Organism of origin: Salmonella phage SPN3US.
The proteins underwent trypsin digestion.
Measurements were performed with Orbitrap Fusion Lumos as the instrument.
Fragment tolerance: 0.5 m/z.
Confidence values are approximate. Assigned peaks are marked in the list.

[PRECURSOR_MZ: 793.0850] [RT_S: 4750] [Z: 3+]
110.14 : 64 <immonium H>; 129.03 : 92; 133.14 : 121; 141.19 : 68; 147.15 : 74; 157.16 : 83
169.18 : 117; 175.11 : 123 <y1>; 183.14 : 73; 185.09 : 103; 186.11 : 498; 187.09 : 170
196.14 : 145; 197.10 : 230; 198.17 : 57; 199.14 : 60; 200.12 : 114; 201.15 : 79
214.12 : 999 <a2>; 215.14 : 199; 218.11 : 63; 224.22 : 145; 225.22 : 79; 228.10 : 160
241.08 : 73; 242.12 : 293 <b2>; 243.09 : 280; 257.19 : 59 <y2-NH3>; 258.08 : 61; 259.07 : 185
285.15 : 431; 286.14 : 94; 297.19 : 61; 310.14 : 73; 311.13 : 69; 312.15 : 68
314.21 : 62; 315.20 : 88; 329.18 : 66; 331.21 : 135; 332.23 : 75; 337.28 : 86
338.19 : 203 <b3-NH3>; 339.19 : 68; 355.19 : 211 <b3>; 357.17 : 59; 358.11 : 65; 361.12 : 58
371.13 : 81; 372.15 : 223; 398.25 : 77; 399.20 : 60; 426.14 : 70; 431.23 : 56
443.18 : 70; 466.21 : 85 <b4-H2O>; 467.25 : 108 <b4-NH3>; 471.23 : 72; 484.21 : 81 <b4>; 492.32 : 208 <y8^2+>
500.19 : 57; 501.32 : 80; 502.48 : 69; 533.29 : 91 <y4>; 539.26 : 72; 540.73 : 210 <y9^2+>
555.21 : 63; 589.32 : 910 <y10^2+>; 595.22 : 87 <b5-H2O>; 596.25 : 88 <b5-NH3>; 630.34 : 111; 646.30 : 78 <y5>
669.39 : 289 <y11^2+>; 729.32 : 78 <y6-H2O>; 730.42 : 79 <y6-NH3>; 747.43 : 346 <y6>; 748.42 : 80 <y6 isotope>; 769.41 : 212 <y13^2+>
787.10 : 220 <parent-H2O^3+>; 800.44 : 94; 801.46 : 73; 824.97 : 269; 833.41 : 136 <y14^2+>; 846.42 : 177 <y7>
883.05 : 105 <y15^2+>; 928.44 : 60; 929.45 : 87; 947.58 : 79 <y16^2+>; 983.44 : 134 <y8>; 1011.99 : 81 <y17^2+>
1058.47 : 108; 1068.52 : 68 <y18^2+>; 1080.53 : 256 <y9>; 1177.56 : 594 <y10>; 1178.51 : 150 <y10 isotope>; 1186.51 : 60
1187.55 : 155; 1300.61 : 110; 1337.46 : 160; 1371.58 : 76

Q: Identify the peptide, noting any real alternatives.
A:
1. QLLEEVQSIC[+57.0215]PPHVTIMQVR | secure, 99%

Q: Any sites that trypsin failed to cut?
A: No missed sites.

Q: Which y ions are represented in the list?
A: y1, y4, y5, y6, y7, y8, y9, y10, y11, y13, y14, y15, y16, y17 and y18.